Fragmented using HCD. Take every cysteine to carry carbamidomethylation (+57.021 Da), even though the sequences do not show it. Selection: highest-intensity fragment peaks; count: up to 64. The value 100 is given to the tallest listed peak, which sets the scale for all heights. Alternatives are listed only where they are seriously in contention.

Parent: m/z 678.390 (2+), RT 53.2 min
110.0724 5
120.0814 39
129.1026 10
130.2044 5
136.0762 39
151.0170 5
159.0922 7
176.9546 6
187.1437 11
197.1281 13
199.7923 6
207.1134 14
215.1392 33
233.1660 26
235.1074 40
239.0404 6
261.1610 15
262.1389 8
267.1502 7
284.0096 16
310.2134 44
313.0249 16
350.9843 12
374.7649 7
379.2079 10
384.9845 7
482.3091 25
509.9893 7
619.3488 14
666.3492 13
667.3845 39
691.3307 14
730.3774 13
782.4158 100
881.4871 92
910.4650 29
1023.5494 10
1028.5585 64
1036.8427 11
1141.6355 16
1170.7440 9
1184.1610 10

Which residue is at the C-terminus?
Residue: leucine or isoleucine (L/I).

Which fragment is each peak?
120.0814 (imm. F); 187.1437 (a2+); 197.1281 (b2-H2O+); 215.1392 (b2+); 233.1660 (internal LF-CO); 261.1610 (internal LF); 310.2134 (b3-H2O+); 482.3091 (y4+); 667.3845 (y6+); 782.4158 (y7+); 881.4871 (y8+); 1028.5585 (y9+); 1141.6355 (y10+)

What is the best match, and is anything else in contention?
LTLFVN(deam)GQPRPL
Probability: 99%
Could also be: -

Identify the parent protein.
Protein TFG (TFG, Q92734), residues 86 to 97.

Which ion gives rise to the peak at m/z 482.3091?
m/z 482.3091 represents y4+, namely the last 4 residues (PRPL), charge 1+.